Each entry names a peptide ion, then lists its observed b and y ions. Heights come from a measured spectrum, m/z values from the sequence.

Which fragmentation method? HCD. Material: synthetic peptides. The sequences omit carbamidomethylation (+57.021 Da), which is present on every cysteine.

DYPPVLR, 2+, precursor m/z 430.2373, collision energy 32
175.119 [11] = y1
242.666 [23] = y4^2+
279.098 [5] = b2
288.203 [4] = y2
291.192 [75] = y5^2+
387.271 [7] = y3
484.324 [100] = y4
581.377 [89] = y5

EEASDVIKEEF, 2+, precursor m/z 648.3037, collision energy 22
166.086 [90] = y1
259.092 [66] = b2
295.129 [11] = y2
330.130 [19] = b3
417.162 [7] = b4
424.171 [10] = y3
436.722 [1] = b8^2+
483.743 [5] = y8^2+
501.243 [4] = b9^2+
519.261 [10] = y9^2+
532.189 [9] = b5
552.266 [100] = y4
565.764 [30] = b10^2+
583.782 [2] = y10^2+
631.257 [20] = b6
665.350 [84] = y5
744.341 [13] = b7
764.419 [30] = y6
872.436 [9] = b8
879.446 [32] = y7
966.478 [37] = y8
1001.479 [10] = b9
1037.515 [46] = y9
1130.521 [24] = b10

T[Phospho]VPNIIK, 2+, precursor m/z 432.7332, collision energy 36
147.113 [15] = y1
260.197 [14] = y2
292.692 [27] = y5^2+
342.226 [1] = y6^2+
373.281 [14] = y3
487.324 [17] = y4
584.377 [100] = y5
683.445 [9] = y6

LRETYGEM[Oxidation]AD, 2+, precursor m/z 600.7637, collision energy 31
134.045 [12] = y1
205.082 [28] = y2
270.192 [6] = b2
352.117 [13] = y3
360.687 [1] = b6^2+
399.235 [3] = b3
425.209 [14] = b7^2+
498.726 [18] = b8^2+
500.283 [15] = b4
534.245 [1] = b9^2+
663.346 [44] = b5
701.245 [2] = y6
720.367 [25] = b6
849.410 [100] = b7
996.445 [38] = b8
1067.483 [2] = b9

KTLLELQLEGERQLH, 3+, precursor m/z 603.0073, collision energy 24
156.077 [83] = y1
230.150 [12] = b2
269.161 [8] = y2
277.164 [5] = y4^2+
343.234 [5] = b3
370.196 [15] = y6^2+
413.755 [5] = b7^2+
434.717 [8] = y7^2+
456.318 [8] = b4
491.259 [8] = y8^2+
553.320 [5] = y4
555.289 [8] = y9^2+
585.361 [10] = b5
611.831 [22] = y10^2+
676.352 [32] = y11^2+
682.363 [2] = y5
698.445 [8] = b6
705.901 [5] = b12^2+
732.894 [32] = y12^2+
739.385 [22] = y6
769.930 [15] = b13^2+
789.436 [65] = y13^2+
826.473 [67] = b14^2+
839.960 [100] = y14^2+
868.427 [18] = y7
939.587 [5] = b8
981.511 [10] = y8
1068.630 [2] = b9
1109.570 [2] = y9

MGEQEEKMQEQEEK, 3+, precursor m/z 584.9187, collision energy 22
189.069 [10] = b2
276.155 [5] = y2
318.112 [10] = b3
589.772 [10] = y9^2+
654.293 [15] = y10^2+
718.322 [25] = y11^2+
782.843 [20] = y12^2+
811.354 [100] = y13^2+

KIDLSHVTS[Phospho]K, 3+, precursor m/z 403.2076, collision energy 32
147.113 [71] = y1
347.698 [100] = b6^2+
357.213 [57] = b3
557.329 [71] = b5
694.388 [100] = b6
793.457 [21] = b7

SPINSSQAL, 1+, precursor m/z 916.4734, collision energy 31
132.102 [7] = y1
185.092 [30] = b2
298.176 [42] = b3
331.198 [12] = y3
412.219 [100] = b4
499.251 [76] = b5
586.283 [14] = b6
619.305 [9] = y6
714.342 [35] = b7
785.379 [30] = b8

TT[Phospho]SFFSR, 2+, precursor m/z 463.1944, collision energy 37
175.119 [18] = y1
262.151 [26] = y2
278.648 [1] = y4^2+
409.219 [100] = y3
556.288 [31] = y4
643.320 [17] = y5

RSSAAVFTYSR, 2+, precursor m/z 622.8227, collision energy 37
175.119 [100] = y1
237.127 [11] = b5^2+
244.140 [6] = b2
262.151 [13] = y2
402.210 [11] = b4
410.719 [10] = b8^2+
425.214 [9] = y3
473.247 [37] = b5
526.262 [8] = y4
572.315 [62] = b6
673.330 [31] = y5
719.383 [39] = b7
772.399 [19] = y6
820.431 [35] = b8
843.436 [26] = y7
914.473 [21] = y8
983.495 [15] = b9
1001.505 [45] = y9
1070.526 [22] = b10
1088.537 [72] = y10

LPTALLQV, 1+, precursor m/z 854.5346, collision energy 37
211.144 [12] = b2
246.145 [4] = y2
312.192 [17] = b3
359.229 [1] = y3
383.229 [100] = b4
496.313 [32] = b5
609.397 [4] = b6